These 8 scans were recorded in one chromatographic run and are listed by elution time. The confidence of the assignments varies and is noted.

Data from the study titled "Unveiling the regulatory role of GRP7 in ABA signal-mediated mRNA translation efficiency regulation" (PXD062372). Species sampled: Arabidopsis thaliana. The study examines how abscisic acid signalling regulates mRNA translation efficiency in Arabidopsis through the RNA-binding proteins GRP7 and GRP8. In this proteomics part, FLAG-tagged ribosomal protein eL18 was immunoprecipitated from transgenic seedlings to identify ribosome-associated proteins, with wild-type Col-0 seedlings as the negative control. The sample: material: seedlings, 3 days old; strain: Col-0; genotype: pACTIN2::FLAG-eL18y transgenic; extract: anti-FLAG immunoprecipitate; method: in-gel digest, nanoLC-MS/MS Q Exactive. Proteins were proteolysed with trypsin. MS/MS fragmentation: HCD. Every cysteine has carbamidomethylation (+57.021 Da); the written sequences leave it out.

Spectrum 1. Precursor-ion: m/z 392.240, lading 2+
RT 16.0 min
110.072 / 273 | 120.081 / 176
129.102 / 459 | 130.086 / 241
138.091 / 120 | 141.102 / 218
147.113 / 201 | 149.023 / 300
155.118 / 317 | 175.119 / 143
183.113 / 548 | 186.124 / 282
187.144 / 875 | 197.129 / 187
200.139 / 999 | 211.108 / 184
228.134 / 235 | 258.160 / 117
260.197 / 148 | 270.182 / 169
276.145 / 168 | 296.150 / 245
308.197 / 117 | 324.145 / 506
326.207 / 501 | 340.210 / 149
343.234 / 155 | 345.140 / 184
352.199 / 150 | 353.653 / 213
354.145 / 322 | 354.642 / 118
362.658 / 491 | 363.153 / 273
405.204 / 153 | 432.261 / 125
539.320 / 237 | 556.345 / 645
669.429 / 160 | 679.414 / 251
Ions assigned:
  147.11 y1
  556.35 y5
  669.43 y6
  228.13 b2
  129.10 y1-H2O
  130.09 y1-NH3
  539.32 y5-NH3
  211.11 b2-NH3
  200.14 a2
Interpretation: NLAIPQK (0.25) / NLKPSPK (0.15)

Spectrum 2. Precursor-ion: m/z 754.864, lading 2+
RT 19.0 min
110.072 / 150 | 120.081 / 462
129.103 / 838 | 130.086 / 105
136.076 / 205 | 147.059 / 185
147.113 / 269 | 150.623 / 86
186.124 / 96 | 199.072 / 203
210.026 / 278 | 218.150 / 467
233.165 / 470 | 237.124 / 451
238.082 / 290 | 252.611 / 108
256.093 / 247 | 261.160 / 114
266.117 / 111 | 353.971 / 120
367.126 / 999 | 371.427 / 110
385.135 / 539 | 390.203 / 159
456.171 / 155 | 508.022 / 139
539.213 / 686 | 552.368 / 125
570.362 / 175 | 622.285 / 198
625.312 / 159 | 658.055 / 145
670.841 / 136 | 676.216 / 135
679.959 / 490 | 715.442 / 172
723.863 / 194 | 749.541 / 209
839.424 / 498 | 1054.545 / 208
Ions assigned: none made
Interpretation: none found

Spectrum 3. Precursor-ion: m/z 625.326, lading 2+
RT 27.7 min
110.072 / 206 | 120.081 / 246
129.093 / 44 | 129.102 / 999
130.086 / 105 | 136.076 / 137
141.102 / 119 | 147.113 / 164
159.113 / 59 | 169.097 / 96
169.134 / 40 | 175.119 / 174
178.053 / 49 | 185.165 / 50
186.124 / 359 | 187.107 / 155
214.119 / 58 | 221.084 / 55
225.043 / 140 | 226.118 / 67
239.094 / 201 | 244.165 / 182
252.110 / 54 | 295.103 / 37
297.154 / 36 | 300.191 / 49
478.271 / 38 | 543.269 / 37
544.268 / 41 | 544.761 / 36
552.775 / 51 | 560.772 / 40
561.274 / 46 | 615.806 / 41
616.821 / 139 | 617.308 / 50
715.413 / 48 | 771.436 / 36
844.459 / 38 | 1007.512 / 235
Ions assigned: none made
Interpretation: not identified

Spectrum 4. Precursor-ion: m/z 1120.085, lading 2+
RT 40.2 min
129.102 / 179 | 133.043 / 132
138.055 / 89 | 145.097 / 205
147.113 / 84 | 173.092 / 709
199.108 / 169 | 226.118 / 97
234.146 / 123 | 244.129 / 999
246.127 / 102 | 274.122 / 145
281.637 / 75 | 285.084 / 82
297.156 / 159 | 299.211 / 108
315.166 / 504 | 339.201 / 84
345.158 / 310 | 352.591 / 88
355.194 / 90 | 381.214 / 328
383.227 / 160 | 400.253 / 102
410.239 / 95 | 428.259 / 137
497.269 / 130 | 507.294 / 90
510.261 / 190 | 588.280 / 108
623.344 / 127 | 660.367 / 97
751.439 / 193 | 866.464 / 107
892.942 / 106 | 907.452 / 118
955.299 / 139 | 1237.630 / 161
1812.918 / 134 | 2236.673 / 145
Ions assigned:
  147.11 y1
  234.15 y2
  381.21 y3
  510.26 y4
  623.34 y5
  751.44 y6
  866.46 y7
  1237.63 y10
  173.09 b2
  244.13 b3
  315.17 b4
  588.28 b6
  129.10 y1-H2O
  226.12 b3-H2O
  297.16 b4-H2O
  410.24 b5-H2O
  145.10 a2
  246.13 int. LC-CO
  274.12 int. LC
  345.16 int. ALC
  133.04 Imm-C(cam)
Interpretation: TAAALCLTTVKNEDKLEFSK (0.99)
Chemical formula: C97H163N25O33S | Calculated mass: 2238.1566 Da | Intensity explained: 70% | Residues the ladder does not order: T1-A2, L5-C6, L7-V10, K11-E13

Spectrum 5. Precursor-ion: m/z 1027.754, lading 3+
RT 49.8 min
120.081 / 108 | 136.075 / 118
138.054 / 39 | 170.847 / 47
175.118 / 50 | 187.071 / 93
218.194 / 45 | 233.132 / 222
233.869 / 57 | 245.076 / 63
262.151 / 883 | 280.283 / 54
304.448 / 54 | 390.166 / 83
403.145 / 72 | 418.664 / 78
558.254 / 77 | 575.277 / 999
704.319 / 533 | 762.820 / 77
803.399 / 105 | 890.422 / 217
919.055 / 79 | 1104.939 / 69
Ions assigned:
  175.12 y1
  262.15 y2
  575.28 y5
  704.32 y6
  803.40 y7
  890.42 y8
  390.17 b3
  558.25 y5-NH3
  233.13 a2
  187.07 int. EG
  245.08 int. DE
  403.15 int. TGED
  120.08 Imm-F
  136.08 Imm-Y
Interpretation: M[Oxidation]LEMDDEYEGNVEATGEDFSVEPTDSR (0.65) / MLEM[Oxidation]DDEYEGNVEATGEDFSVEPTDSR (0.20)

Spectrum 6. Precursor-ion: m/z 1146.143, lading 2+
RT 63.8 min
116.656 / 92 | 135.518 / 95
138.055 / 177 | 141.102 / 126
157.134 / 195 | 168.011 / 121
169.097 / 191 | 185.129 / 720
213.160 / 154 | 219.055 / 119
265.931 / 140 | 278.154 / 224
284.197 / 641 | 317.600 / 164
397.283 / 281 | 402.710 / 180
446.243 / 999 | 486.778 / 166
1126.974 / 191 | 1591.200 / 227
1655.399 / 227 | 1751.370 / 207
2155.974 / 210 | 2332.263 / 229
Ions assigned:
  278.15 y2
  446.24 y4
  185.13 b2
  284.20 b3
  397.28 b4
  157.13 a2
  141.10 int. PA-CO
  169.10 int. PA
  213.16 int. VL
Interpretation: IAVLVGTITDDLRVHEIPAMK (0.90)
Chemical formula: C102H175N27O30S | Calculated mass: 2290.2719 Da | Intensity explained: 58% | Residues the ladder does not order: I1-A2, V5-I17, P18-A19, M20-K21

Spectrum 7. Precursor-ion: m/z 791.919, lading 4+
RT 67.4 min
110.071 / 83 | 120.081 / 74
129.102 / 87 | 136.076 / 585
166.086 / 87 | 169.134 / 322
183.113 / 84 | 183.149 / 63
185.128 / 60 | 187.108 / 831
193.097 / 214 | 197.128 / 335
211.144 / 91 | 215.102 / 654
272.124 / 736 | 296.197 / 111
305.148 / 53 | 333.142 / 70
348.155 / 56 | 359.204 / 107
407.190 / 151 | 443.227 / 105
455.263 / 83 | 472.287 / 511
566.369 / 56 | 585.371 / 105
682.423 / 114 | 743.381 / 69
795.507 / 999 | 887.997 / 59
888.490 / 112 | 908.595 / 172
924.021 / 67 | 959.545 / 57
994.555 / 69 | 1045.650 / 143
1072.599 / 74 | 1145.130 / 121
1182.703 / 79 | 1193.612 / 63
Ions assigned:
  472.29 y4
  585.37 y5
  795.51 y7
  908.60 y8
  1045.65 y9
  1182.70 y10
  888.00 y15²⁺
  994.56 y18²⁺
  1072.60 y20²⁺
  215.10 b2
  272.12 b3
  455.26 y4-NH3
  187.11 a2
  169.13 int. PV-CO
  183.15 int. IP-CO
  197.13 int. PV
  211.14 int. IP
  296.20 int. PVV
  110.07 Imm-H
  136.08 Imm-Y
  888.49 y15²⁺ isotope
Interpretation: DVGYPVVM[Oxidation]GSGVAAASTYLQHHIPLIPSRI (0.90)
Chemical formula: C143H226N38O41S | Calculated mass: 3163.6488 Da | Intensity explained: 79% | Residues the ladder does not order: D1-V2, Y4-S10, G11-V12, S16-Q20, P24-L25, P27-I30

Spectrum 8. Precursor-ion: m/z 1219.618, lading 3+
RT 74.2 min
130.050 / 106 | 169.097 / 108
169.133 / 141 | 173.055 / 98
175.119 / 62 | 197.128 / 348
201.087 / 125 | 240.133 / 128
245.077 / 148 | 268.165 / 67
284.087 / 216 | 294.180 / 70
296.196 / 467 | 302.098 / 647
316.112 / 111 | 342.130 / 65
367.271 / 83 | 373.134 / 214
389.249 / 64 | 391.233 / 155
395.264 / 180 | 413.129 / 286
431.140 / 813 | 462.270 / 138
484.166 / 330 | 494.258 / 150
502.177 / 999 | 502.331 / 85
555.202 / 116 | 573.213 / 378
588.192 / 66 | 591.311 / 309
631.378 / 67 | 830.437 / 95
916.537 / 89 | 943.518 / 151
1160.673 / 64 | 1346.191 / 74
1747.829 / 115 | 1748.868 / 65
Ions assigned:
  175.12 y1
  389.25 y3
  502.33 y4
  631.38 y5
  916.54 y8
  1160.67 y10
  130.05 b1
  302.10 b3
  431.14 b4
  502.18 b5
  573.21 b6
  284.09 b3-H2O
  413.13 b4-H2O
  484.17 b5-H2O
  555.20 b6-H2O
  169.10 int. AP
  169.13 int. PV-CO
  173.06 int. GD
  197.13 int. PV
  201.09 int. EA
  240.13 int. AAP
  245.08 int. DE
  268.17 int. APV
  294.18 int. VPP
  296.20 int. PVV
  316.11 int. DEA
  342.13 int. PED
  373.13 int. GDEA
  391.23 int. VPPP
  395.26 int. PVVV
  462.27 int. PPPVA
  494.26 int. PPVAE
  588.19 int. PEDMD
  591.31 int. PPPVAE
Interpretation: [Acetyl]-SGDEAAPVVVPPPVAEPAAIPEDMDLMTALELTLR (0.90)
Chemical formula: C161H262N38O54S2 | Calculated mass: 3655.8365 Da | Intensity explained: 93% | Residues the ladder does not order: G2-D3, P7-D25, L26-M27, T28-L30, T33-L34